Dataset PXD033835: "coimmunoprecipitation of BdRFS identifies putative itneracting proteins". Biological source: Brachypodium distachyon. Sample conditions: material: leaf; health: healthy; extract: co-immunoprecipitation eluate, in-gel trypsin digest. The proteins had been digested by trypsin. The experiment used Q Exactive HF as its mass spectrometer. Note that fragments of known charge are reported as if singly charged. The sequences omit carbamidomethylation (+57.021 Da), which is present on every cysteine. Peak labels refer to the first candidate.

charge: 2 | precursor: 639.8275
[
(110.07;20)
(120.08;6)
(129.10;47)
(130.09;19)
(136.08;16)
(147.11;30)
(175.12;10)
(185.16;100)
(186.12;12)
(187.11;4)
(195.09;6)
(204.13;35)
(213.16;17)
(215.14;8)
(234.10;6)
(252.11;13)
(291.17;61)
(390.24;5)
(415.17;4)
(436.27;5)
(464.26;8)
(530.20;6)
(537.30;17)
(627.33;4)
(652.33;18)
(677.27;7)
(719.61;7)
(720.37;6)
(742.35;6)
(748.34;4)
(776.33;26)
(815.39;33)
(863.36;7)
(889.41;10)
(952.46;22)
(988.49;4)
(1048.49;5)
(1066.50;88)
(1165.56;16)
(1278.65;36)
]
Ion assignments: 147.11 y1, 204.13 y2, 291.17 y3, 390.24 y4, 537.30 y5, 652.33 y6, 815.39 y7, 952.46 y8, 1066.50 y10, 1165.56 y11, 213.16 b2, 464.26 b5, 627.33 b6, 742.35 b7, 889.41 b8, 988.49 b9, 129.10 y1-H2O, 130.09 y1-NH3, 186.12 y2-H2O, 187.11 y2-NH3, 1048.49 y10-H2O, 185.16 a2, 436.27 a5, 1278.65 precursor, 195.09 int(GH), 252.11 int(GGH), 415.17 int(GGHY), 110.07 Imm-H, 120.08 Imm-F, 136.08 Imm-Y
Best candidate: LVGGHYDFVSGK [99%]
PTMs: none; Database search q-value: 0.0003; Organism: Brachypodium distachyon